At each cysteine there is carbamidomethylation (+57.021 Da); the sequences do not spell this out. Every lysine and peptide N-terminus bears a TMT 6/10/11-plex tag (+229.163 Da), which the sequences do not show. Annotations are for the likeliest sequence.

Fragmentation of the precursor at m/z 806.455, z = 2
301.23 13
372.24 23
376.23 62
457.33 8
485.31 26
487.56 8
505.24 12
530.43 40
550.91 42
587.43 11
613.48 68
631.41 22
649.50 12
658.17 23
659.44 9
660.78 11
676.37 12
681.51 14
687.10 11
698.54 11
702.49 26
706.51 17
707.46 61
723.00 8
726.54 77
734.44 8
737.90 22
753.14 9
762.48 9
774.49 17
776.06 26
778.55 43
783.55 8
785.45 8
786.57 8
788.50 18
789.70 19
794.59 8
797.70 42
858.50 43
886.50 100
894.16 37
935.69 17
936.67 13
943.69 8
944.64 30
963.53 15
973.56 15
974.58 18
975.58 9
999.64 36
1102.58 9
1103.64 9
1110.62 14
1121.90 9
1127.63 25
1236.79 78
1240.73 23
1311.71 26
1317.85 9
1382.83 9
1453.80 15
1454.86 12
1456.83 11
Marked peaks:
376.23  y(4)
676.37  y(7) +AND
886.50  y(9) +PL
999.64  y(10) +L
1127.63  y(11) +Q
1240.73  y(12) +L
1311.71  y(13) +A
301.23  b(1) +A
372.24  b(2) +A
485.31  b(3) +L
613.48  b(4) +Q
726.54  b(5) +L
1236.79  b(10)
1110.62  y(11)-NH3
1103.64  b(9)-H2O
457.33  a(3)
698.54  a(5)
797.70  parent-H2O 2+
Best candidate: AALQLPLANDGGSR
Match confidence: 0.99
Modifications: only the fixed ones | Calculated monoisotopic mass: 1610.8943 Da | Matched intensity: 45% | Bonds covered: 7 of 13 | Protein: Isoform 3 of Dual specificity mitogen-activated protein kinase kinase 7 (MAP2K7, O14733-3) | Taxon: Homo sapiens

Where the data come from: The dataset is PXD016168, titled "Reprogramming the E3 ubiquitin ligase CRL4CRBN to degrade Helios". The sample is from Homo sapiens. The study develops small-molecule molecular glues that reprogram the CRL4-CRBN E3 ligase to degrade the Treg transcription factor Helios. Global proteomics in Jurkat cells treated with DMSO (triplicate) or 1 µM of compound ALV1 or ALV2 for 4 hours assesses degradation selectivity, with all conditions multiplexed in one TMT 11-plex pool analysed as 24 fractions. Proteolysis was carried out with trypsin. The spectra come from Orbitrap Fusion Lumos, and fragmentation was by CID. Expect fragment mass errors of up to 0.5 m/z.